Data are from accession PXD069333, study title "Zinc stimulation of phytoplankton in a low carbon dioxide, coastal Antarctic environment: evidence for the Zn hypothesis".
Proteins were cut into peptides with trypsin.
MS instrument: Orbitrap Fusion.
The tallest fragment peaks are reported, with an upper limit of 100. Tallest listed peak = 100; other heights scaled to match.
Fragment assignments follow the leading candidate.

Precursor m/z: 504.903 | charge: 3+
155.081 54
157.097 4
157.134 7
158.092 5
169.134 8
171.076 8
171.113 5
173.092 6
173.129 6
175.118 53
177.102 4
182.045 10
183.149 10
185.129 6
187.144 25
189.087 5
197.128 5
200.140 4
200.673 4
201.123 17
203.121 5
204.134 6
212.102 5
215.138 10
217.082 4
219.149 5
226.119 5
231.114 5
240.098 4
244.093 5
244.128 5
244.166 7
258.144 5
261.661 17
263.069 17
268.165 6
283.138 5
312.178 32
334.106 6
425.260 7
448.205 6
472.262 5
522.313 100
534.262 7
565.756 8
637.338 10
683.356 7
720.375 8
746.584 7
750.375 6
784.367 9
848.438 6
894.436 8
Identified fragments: y1 +R (175.118), y2 +H (312.178), y3 +I (425.260), y4 +P (522.313), y4²⁺ (261.661), y5 +D (637.338), y6 +M(+15.99) (784.367), y9²⁺ +M(+15.99)AQ (565.756), b2 +GP (155.081), b3 +I (268.165), y1-NH3 (158.092), y6-CH4SO (720.375), y7-CH4SO (848.438), y7-NH3²⁺ (448.205), internal-DM(+15.99) (263.069), internal-DM(+15.99)A (334.106)
Best candidate: GPIDM(+15.99)AQM(+15.99)DPIHR [99%]
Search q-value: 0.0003 | Observed mass: 1511.687 Da